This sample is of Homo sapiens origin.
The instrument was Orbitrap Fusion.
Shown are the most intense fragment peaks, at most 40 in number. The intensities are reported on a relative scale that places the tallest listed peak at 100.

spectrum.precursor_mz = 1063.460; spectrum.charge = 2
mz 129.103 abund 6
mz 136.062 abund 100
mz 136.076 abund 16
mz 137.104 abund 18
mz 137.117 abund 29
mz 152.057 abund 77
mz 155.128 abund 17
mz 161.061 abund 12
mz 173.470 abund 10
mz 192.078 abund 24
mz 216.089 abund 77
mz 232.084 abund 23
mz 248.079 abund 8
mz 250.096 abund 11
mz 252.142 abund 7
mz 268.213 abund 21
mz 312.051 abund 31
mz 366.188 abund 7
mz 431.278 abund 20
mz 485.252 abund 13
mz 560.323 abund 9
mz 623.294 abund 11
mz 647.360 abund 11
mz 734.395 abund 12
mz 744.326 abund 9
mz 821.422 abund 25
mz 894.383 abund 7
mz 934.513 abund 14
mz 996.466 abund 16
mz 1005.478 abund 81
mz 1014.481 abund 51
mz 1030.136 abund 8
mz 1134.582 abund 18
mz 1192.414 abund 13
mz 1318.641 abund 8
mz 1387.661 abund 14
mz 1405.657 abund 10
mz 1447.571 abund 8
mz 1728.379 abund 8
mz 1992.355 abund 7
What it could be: {"K[+8.0142]DNQESS[+79.9663]DAELSSSEYIK[+8.0142]": "moderate, 65%", "K[+8.0142]DNQES[+79.9663]SDAELSSSEYIK[+8.0142]": "very weak, 35%"}
Observed mass: 2124.905 Da
Peak identities (best match):
* 136.076 = Imm-Y
* 137.117 = y1-H2O
* 155.128 = y1
* 252.142 = b2
* 268.213 = y2
* 366.188 = b3
* 431.278 = y3
* 560.323 = y4
* 623.294 = b5
* 647.360 = y5
* 734.395 = y6
* 821.422 = y7
* 894.383 = b8-H3PO4
* 934.513 = y8
* 1014.481 = precursor-H3PO4²⁺
* 1134.582 = y10
* 1192.414 = b10
* 1318.641 = y12-H3PO4
* 1405.657 = y13-H3PO4